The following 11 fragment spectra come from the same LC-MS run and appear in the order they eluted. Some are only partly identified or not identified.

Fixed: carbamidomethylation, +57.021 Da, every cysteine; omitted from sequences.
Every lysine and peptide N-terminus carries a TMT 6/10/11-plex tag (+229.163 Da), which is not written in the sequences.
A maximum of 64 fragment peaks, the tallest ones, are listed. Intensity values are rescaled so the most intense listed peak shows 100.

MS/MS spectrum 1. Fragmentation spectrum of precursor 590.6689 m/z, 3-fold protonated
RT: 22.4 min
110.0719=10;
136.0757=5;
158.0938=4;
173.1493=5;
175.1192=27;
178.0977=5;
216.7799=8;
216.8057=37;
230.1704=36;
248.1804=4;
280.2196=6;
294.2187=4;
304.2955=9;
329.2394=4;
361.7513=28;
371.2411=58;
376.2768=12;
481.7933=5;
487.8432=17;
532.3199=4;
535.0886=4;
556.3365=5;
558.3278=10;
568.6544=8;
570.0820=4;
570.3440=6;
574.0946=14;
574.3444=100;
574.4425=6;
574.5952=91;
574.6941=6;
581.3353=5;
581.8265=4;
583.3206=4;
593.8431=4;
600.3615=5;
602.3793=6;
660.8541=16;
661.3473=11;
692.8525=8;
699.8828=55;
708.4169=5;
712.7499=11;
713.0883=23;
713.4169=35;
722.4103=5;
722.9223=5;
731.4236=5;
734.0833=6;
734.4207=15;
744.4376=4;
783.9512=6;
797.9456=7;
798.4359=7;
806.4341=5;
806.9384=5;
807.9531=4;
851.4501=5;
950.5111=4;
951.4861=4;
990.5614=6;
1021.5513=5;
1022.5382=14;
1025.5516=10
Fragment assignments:
* 158.0938 = y1-NH3
* 175.1192 = y1
* 230.1704 = intact tag
* 371.2411 = y3
* 556.3365 = b4-H2O
* 574.3444 = b4
* 583.3206 = y5
* 593.8431 = b10++
* 699.8828 = b12++
* 797.9456 = b14++
* 1025.5516 = y9
Proposed peptide: TVGSLGQGTRPDPVR at M+1 [0.40]
Observed mass: 1768.985 Da (M+1 peak)

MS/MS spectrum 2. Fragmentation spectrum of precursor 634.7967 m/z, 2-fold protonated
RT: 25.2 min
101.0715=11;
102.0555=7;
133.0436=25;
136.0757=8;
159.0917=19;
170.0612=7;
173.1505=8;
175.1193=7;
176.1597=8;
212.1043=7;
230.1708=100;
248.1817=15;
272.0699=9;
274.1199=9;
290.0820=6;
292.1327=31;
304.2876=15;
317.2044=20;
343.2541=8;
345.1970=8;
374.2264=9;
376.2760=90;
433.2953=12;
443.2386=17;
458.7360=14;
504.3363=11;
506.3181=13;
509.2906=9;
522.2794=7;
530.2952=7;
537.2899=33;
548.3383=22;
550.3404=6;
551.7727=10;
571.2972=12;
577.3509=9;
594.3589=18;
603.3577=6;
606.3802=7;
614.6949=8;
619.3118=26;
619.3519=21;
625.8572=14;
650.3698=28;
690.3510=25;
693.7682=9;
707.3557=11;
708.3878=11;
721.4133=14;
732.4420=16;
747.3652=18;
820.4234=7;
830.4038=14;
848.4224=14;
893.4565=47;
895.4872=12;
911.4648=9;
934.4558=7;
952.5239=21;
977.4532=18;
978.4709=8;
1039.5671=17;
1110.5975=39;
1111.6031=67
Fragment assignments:
* 102.0555 = imm. E
* 133.0436 = imm. C(cam)
* 230.1708 = intact tag
* 292.1327 = y2
* 317.2044 = b1
* 619.3118 = b4
* 690.3510 = b5
* 747.3652 = b6
* 820.4234 = a7
* 830.4038 = b7-H2O
* 848.4224 = b7
* 977.4532 = b8
Proposed peptide: SCAAAGTECL [0.80]
Observed mass: 1267.579 Da

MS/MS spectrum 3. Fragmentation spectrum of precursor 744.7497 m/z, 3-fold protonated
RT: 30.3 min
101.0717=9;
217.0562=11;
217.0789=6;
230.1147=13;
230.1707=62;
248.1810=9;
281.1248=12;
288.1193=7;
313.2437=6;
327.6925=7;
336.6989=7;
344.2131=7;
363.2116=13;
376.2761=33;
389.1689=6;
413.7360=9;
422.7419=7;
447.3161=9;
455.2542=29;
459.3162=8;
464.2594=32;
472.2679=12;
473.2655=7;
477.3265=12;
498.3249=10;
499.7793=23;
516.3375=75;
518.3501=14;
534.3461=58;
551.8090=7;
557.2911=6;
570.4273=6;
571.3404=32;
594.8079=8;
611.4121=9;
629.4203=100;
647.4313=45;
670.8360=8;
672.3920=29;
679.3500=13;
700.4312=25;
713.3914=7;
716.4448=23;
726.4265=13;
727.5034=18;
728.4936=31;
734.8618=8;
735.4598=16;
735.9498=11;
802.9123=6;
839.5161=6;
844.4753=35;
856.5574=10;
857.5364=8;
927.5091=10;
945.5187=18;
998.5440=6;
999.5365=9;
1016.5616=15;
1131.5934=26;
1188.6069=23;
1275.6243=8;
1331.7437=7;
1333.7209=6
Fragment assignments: no assignments
Proposed peptide: unassigned
Observed mass: 2231.227 Da

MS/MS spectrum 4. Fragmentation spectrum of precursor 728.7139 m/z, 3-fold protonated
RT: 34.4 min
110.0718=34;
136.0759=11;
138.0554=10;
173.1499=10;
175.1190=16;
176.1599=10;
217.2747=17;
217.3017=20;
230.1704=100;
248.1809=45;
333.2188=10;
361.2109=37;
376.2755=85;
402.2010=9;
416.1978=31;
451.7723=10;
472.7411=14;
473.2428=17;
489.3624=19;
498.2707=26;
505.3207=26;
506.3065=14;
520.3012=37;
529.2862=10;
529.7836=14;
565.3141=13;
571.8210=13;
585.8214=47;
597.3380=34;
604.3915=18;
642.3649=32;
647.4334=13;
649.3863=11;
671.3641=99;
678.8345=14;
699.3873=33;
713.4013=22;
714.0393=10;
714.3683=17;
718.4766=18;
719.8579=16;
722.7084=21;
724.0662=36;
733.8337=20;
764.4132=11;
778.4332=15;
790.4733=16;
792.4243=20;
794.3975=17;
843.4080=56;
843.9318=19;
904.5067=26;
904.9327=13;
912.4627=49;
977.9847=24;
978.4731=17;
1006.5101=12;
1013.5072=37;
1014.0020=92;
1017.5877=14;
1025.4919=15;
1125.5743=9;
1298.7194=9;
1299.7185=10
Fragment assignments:
* 110.0718 = imm. H
* 230.1704 = intact tag
* 333.2188 = a1
* 361.2109 = b1
* 376.2755 = y1
* 489.3624 = y2
* 498.2707 = b2
* 529.2862 = y8++
* 597.3380 = b3
* 647.4334 = y4
* 671.3641 = y11++
* 722.7084 = precursor-H2O+++
* 733.8337 = b11++
* 794.3975 = y13++
* 843.4080 = b5
* 843.9318 = y14++
* 904.9327 = b15++
* 912.4627 = y15++
Proposed peptide: MHVMDVQGSTEASAIK and a sodium ion in place of a proton (+21.982 Da), position not fixed by the fragments [0.90]
Protein: Protein disulfide-isomerase A4 (Pdia4, P38659)
Protein positions: 369-384
Observed mass: 2183.120 Da

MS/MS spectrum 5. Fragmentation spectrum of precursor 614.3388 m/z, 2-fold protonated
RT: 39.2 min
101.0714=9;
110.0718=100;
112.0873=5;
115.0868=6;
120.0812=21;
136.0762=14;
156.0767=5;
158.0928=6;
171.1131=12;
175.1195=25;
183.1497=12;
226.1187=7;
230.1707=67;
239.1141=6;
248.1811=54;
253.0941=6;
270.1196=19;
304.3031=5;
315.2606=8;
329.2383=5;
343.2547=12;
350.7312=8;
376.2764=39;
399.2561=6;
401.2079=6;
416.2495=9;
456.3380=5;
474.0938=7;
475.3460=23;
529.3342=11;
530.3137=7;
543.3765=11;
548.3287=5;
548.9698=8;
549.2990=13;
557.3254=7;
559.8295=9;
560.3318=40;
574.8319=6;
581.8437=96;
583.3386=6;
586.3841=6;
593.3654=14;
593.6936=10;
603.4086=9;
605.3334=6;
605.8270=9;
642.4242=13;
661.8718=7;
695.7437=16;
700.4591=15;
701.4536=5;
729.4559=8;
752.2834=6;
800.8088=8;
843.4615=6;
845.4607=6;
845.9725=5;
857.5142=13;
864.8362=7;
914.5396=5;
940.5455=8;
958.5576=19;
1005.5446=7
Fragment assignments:
* 101.0714 = imm. Q
* 110.0718 = imm. H
* 230.1707 = intact tag
* 253.0941 = y2-NH3
* 270.1196 = y2
* 416.2495 = b1
* 529.3342 = b2
* 605.3334 = precursor-H2O++
* 605.8270 = precursor-NH3++
* 642.4242 = b3
* 701.4536 = a4
* 729.4559 = b4
* 857.5142 = b5
* 940.5455 = b6-H2O
* 958.5576 = b6
Proposed peptide: WILSQTHN [0.75]
Observed mass: 1226.663 Da

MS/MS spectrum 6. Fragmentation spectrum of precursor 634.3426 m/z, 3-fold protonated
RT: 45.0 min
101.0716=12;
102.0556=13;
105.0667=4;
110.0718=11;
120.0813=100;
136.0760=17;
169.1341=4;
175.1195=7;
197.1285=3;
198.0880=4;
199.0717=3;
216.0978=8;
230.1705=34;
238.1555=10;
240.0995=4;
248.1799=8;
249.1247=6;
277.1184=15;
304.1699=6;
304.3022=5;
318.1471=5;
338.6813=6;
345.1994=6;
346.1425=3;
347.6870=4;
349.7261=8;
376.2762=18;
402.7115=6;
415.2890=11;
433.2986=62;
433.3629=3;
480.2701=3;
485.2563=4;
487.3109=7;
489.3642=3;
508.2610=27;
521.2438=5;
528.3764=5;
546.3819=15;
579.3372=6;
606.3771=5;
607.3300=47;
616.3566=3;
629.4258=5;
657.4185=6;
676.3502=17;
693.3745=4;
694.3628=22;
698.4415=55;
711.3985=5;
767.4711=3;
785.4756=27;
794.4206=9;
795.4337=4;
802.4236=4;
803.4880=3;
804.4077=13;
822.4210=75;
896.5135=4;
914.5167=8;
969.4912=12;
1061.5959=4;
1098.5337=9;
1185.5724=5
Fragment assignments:
* 101.0716 = imm. Q
* 102.0556 = imm. E
* 120.0813 = imm. F
* 136.0760 = imm. Y
* 169.1341 = T(-18.01)L-CO internal
* 197.1285 = T(-18.01)L internal
* 198.0880 = SQ-H2O internal
* 216.0978 = SQ internal
* 230.1705 = intact tag
* 249.1247 = FE-CO internal
* 277.1184 = FE internal
* 345.1994 = b1
* 349.7261 = y5-H2O++
* 376.2762 = y1
* 415.2890 = y2-H2O
* 433.2986 = y2
* 480.2701 = a2
* 508.2610 = b2
* 546.3819 = y3
* 579.3372 = a3
* 607.3300 = b3
* 629.4258 = y4
* 676.3502 = b4-H2O
* 694.3628 = b4
* 698.4415 = y5-H2O
* 785.4756 = y6-H2O
* 803.4880 = y6
* 804.4077 = b5-H2O
* 822.4210 = b5
* 914.5167 = y7-H2O
* 969.4912 = b6
* 1061.5959 = y8-H2O
* 1098.5337 = b7
* 1185.5724 = b8
Proposed peptide: DYVSQFESST(-18.01)LGK [0.80]; or DYVSQFESS(-18.01)TLGK [0.05]
Too few site-determining ions to place the modification firmly.
Protein: Apolipoprotein A-I (Apoa1, P04639)
Protein positions: 51-63
Observed mass: 1900.006 Da

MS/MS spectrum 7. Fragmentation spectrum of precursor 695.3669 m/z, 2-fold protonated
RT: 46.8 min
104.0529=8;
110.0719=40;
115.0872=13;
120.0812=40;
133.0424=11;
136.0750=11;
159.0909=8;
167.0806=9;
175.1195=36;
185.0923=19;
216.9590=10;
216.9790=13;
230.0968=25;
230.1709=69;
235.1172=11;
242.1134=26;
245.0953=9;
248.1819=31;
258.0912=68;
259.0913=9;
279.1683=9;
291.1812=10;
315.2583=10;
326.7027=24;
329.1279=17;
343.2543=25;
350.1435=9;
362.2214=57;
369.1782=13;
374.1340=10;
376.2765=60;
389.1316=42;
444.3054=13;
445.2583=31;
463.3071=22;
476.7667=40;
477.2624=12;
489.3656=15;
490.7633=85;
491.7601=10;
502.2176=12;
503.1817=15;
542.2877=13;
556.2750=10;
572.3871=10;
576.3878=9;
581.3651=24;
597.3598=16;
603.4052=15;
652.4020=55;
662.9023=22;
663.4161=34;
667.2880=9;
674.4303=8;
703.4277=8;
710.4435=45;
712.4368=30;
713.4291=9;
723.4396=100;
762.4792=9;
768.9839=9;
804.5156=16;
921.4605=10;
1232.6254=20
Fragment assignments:
* 104.0529 = imm. M
* 110.0719 = imm. H
* 120.0812 = imm. F
* 133.0424 = imm. C(cam)
* 230.1709 = intact tag
* 279.1683 = y2
* 315.2583 = a1
* 329.1279 = APC internal
* 343.2543 = b1
* 362.2214 = b5++
* 389.1316 = PCM internal
* 444.3054 = b2
* 490.7633 = b7++
* 502.2176 = PCML internal
* 556.2750 = b8++
* 581.3651 = b3
* 652.4020 = b4
* 667.2880 = y5
* 723.4396 = b5
Proposed peptide: LTHAAPCMLF [0.99]
Modifications: only the fixed ones
Formula: C60[13C]4H101N14[15N]O15S2
Monoisotopic mass: 1388.7148 Da
Share of listed intensity explained: 43%
Protein: Glutaredoxin-3 (Glrx3, Q9JLZ1)
Protein positions: 142-151
Observed mass: 1388.719 Da
Residues the ladder does not order: P6-C7, L9-F10

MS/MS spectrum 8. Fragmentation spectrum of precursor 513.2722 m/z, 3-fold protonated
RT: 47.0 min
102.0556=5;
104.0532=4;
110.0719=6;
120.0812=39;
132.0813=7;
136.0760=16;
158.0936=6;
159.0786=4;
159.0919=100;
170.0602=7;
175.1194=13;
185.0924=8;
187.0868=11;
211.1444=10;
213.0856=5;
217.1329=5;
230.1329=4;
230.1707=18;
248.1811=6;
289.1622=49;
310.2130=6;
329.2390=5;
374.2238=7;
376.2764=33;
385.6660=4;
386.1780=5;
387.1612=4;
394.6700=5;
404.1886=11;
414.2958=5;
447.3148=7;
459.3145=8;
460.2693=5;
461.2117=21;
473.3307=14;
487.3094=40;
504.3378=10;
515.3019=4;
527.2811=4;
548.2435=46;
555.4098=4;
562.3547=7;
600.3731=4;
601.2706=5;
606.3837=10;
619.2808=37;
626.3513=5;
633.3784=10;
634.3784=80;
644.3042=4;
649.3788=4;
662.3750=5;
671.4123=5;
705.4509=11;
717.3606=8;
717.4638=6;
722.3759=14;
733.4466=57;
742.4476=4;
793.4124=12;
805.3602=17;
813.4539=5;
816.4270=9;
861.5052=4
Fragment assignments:
* 120.0812 = imm. F
* 158.0936 = y1-NH3
* 159.0786 = AS internal
* 159.0919 = imm. W
* 175.1194 = y1
* 230.1707 = intact tag
* 289.1622 = y3
* 374.2238 = b2
* 386.1780 = y4-H2O
* 387.1612 = y4-NH3
* 394.6700 = y8-NH3++
* 404.1886 = y4
* 459.3145 = a3
* 461.2117 = y5
* 487.3094 = b3
* 548.2435 = y6
* 601.2706 = y7-H2O
* 606.3837 = a4
* 619.2808 = y7
* 634.3784 = b4
* 705.4509 = a5
* 733.4466 = b5
* 805.3602 = y8
Proposed peptide: GSIFVWASGN(+0.98)GGR [0.99]
Modifications: deamidation on N10
Formula: C66[13C]4H105N18[15N]O20
Monoisotopic mass: 1536.7888 Da
Share of listed intensity explained: 66%
Observed mass: 1536.795 Da
Residues the ladder does not order: G1-S2

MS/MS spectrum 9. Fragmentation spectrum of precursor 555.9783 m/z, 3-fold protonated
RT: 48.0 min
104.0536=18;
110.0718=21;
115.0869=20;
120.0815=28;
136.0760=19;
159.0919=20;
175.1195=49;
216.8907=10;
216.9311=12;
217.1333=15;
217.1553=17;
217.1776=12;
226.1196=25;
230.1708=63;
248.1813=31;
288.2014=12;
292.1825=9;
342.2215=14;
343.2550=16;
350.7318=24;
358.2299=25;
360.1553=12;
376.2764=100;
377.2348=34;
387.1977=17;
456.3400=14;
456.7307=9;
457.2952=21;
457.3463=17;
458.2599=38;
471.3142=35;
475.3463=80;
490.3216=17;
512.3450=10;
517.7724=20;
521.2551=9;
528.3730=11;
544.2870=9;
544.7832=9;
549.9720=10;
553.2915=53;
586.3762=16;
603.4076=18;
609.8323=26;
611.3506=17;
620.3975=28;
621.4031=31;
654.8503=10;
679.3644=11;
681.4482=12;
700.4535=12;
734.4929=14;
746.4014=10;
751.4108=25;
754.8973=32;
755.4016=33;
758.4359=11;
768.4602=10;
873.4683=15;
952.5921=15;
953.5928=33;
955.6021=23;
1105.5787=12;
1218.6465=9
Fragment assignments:
* 120.0815 = imm. F
* 175.1195 = y1
* 230.1708 = intact tag
* 358.2299 = b1
* 471.3142 = b2
* 549.9720 = precursor-H2O+++
* 654.8503 = y12++
* 681.4482 = b4
* 751.4108 = y7
Proposed peptide: QLPLPDSITGFAR with a sodium ion in place of a proton (+21.982 Da) (unlocalised) [0.40]
Observed mass: 1664.913 Da

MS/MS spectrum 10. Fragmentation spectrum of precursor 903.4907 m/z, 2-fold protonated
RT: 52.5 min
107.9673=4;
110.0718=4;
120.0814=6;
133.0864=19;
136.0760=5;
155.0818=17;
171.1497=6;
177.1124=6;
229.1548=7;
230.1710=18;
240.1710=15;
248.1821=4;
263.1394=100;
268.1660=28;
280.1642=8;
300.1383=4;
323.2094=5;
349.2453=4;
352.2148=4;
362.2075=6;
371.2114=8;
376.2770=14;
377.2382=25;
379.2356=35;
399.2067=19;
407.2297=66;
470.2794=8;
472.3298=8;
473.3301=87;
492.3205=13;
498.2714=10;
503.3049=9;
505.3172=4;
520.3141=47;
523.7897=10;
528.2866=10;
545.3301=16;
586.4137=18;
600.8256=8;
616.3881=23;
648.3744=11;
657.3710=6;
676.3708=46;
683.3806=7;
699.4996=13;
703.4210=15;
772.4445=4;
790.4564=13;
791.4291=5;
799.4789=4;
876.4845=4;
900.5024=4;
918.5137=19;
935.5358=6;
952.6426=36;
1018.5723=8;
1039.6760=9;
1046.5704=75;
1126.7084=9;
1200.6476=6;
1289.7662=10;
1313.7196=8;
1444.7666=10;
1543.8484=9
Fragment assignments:
* 120.0814 = imm. F
* 230.1710 = intact tag
* 263.1394 = y2
* 268.1660 = PGL internal
* 362.2075 = y3
* 399.2067 = PGLM internal
* 503.3049 = b3
* 616.3881 = b4
* 703.4210 = b5
* 772.4445 = b6-H2O
* 790.4564 = b6
* 900.5024 = b7-H2O
* 918.5137 = b7
* 1018.5723 = a8
* 1046.5704 = b8
* 1200.6476 = b10
* 1313.7196 = b11
* 1444.7666 = b12
* 1543.8484 = b13
Proposed peptide: SSVLSSQQPGLMVPF [0.99]
Modifications: only the fixed ones
Formula: C78[13C]4H133N18[15N]O24S
Monoisotopic mass: 1804.9596 Da
Share of listed intensity explained: 36%
Protein: SEC24 homolog A, COPII coat complex component (Sec24a, D3ZZA8)
Protein positions: 876-890
Observed mass: 1804.967 Da
Residues the ladder does not order: S1-V3, P9-G10, P14-F15

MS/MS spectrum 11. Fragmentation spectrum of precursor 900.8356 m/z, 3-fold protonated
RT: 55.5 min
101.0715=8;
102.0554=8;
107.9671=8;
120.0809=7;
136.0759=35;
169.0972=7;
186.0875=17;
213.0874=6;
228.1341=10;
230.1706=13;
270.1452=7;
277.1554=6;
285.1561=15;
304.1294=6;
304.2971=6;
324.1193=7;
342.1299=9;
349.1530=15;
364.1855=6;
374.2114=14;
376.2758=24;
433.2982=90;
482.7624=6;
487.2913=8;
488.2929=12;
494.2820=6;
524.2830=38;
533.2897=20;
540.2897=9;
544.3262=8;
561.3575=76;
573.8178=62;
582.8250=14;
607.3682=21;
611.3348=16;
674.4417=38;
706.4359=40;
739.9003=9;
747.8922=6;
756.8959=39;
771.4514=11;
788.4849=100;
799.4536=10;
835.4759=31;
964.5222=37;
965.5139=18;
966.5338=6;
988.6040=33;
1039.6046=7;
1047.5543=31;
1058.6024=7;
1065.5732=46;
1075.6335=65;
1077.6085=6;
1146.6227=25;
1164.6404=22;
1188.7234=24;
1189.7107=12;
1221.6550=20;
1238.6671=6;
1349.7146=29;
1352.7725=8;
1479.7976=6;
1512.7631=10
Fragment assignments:
* 101.0715 = imm. Q
* 102.0554 = imm. E
* 136.0759 = imm. Y
* 186.0875 = GQ internal
* 228.1341 = IN internal
* 230.1706 = intact tag
* 277.1554 = YI internal
* 285.1561 = VGQ internal
* 349.1530 = GQY internal
* 364.1855 = YLS internal
* 376.2758 = y1
* 433.2982 = y2
* 494.2820 = b2
* 544.3262 = y3-NH3
* 561.3575 = y3
* 607.3682 = b3
* 674.4417 = y4
* 706.4359 = b4
* 771.4514 = y5-NH3
* 788.4849 = y5
* 835.4759 = b5
* 964.5222 = b6
* 988.6040 = y7
* 1058.6024 = y8-NH3
* 1065.5732 = b7
* 1075.6335 = y8
* 1146.6227 = b8-H2O
* 1164.6404 = b8
* 1188.7234 = y9
* 1221.6550 = b9
* 1349.7146 = b10
* 1512.7631 = b11
Proposed peptide: TYIVEETVGQYLSSINLQGK [0.99]
Modifications: only the fixed ones
Formula: C116[13C]8H200N26[15N]2O38
Monoisotopic mass: 2699.4787 Da
Share of listed intensity explained: 68%
Protein: Protein odr-4 homolog (Odr4, A0A8I6AVP7)
Protein positions: 4-23
Observed mass: 2699.485 Da
Residues the ladder does not order: T1-Y2, S14-I15

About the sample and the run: The sample analysed here came from Rattus norvegicus. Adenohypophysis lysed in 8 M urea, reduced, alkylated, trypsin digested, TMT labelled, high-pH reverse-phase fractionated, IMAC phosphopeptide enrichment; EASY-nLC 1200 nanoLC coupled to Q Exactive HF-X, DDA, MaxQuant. Conditions of this sample: material: adenohypophysis; multiplexed conditions: negative control and GnRH (gonadorelin) treated. The protease used was trypsin. Dissociation method: HCD.